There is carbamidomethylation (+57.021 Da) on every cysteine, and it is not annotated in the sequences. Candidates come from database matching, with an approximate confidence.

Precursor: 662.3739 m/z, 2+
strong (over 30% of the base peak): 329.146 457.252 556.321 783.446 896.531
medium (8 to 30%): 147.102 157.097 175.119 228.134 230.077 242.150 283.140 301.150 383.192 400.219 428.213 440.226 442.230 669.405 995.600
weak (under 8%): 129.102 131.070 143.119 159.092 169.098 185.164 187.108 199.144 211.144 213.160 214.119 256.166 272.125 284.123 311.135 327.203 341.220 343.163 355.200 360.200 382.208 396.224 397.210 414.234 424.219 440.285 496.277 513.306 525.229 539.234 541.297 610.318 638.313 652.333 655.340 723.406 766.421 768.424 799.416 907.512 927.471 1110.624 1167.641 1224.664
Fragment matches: 129.102 a2+, 157.097 b2+, 175.119 y1+, 185.164 int VL-CO, 213.160 int VL, 214.119 b3+, 228.134 int LN, 230.077 int GGD, 272.125 int GDV, 283.140 int PGQ, 301.150 a4+, 311.135 b4-H2O+, 327.203 int VLN, 329.146 b4+, 341.220 int LNI, 360.200 y3+, 382.208 int VPGQ, 400.219 a5+, 428.213 b5+, 440.226 y4-NH3+, 440.285 int VLNI, 442.230 int DVLN, 457.252 y4+, 513.306 a6+, 541.297 b6+, 556.321 y5+, 638.313 b7-NH3+, 655.340 b7+, 669.405 y6+, 766.421 y7-NH3+, 768.424 b8+, 783.446 y7+, 896.531 y8+, 995.600 y9+, 1110.624 y10+, 1167.641 y11+, 1224.664 y12+
Match: VGGDVLNIVPGQR
Certainty: very strong, 99%
Alternative assignments: n/a
Formula: C57H98N18O18 | Bond coverage: 11 of 12 | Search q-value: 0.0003 | Precursor neutral mass: 1322.733 Da

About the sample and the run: Species sampled: Chlamydomonas reinhardtii. Experimental condition: strain: 21gr (CC-1690, mt+); genotype: wild type; material: cilia. The enzyme used for digestion was trypsin. Mass spectrometer: Q Exactive HF. Fragmentation method: HCD.